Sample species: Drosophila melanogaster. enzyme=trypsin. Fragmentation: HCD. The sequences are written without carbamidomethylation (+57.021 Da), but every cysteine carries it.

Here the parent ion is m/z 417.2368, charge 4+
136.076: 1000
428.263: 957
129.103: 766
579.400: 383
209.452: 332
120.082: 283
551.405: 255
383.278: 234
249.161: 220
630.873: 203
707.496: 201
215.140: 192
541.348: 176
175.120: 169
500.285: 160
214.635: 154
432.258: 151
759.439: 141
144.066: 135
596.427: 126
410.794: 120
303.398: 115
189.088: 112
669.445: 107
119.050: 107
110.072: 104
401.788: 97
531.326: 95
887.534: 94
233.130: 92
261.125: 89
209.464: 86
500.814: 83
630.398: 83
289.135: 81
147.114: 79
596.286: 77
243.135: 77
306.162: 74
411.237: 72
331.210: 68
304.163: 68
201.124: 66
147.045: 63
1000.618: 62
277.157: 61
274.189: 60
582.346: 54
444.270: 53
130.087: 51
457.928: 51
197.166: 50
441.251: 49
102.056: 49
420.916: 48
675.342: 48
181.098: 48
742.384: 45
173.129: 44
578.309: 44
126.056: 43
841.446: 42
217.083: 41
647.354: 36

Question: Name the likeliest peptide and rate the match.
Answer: YLEPYLKEVVKER, 0.99

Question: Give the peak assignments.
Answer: 102.056: immonium E, 136.076: immonium Y, 175.120: y1, 249.161: a2, 277.157: b2, 304.163: y2, 420.916: y10 3+, 432.258: y3, 444.270: y7 2+, 500.814: y8 2+, 531.326: y4, 582.346: y9 2+, 630.398: y5, 630.873: y10 2+, 759.439: y6, 887.534: y7, 1000.618: y8
Apparently also in the isolation window: RLLPVKLPGVR (3+, m/z 416.62): 274.189: y2, 331.210: y3, 383.278: b3, 428.263: y4, 541.348: y5, 579.400: b5, 669.445: y6, 707.496: b6